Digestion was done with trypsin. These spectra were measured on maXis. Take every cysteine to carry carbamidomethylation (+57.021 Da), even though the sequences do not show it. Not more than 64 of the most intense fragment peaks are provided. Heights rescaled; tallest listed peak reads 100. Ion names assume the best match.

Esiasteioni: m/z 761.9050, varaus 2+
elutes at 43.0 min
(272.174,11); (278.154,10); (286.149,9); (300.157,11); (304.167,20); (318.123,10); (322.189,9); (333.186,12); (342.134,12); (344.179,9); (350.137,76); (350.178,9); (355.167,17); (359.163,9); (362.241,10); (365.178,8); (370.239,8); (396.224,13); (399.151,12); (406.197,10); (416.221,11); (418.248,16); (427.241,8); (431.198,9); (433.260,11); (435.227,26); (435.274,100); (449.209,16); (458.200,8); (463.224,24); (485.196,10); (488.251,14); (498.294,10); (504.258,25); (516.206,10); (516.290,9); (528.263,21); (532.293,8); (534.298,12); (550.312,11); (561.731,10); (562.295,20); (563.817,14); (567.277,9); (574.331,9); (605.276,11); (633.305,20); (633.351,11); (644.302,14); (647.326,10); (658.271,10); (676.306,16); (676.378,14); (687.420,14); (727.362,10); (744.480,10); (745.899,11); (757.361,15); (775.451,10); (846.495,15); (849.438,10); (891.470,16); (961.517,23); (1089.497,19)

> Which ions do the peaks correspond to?
b3	350.137
a4	435.227
b4	463.224
y8	961.517
y2	304.167
b5	562.295
y7	846.495
y5	676.378
a5	534.298
GEI internal	300.157
y6	775.451
y2-H2O	286.149

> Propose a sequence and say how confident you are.
YGEIVDAVIMKER - secure

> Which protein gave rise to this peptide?
RRM domain-containing protein (LOC123406148, A0A8I6Y5B4), residues 33 to 45.

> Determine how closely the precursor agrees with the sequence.
Calculation gives m/z 761.9003, hence an error of +6.1 ppm.